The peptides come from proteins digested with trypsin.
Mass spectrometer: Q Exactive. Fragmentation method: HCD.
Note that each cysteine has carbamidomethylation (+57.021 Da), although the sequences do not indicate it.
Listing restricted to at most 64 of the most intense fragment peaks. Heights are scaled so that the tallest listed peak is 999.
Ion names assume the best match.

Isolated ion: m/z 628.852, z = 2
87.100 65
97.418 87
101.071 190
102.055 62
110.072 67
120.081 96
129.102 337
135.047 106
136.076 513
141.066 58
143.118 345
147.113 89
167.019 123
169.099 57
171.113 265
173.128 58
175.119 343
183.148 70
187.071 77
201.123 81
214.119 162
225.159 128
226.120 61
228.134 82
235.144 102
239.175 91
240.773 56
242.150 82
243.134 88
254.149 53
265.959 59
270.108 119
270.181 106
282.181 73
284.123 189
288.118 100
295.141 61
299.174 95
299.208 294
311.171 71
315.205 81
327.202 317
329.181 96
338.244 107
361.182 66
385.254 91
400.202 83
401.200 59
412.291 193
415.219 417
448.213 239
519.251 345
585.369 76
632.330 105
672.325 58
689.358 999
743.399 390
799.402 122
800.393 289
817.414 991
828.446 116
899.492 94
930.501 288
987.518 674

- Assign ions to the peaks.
  101.071 → immonium Q
102.055 → immonium E
143.118 → a2
171.113 → b2
175.119 → y1
187.071 → int(GE)
214.119 → int(GVG)
242.150 → int(IQ)
270.181 → b3
299.208 → a4
327.202 → b4
329.181 → int(GLAS)
361.182 → y3
400.202 → y8-H2O^2
448.213 → y4
519.251 → y5
632.330 → y6
672.325 → y7-NH3
689.358 → y7
799.402 → y8-H2O
800.393 → y8-NH3
817.414 → y8
930.501 → y9
987.518 → y10

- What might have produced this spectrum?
  LGVGIQGLASGER, probability 99%

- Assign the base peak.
  Peak at m/z 689.358, assigned y7: the last 7 residues (GLASGER), charge 1+.

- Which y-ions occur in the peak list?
  y1, y3, y4, y5, y6, y7, y8, y9 and y10.

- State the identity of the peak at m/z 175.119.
  The identity of the m/z 175.119 peak is y1: the last residue (R), charge 1+.

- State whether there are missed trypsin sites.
  None present.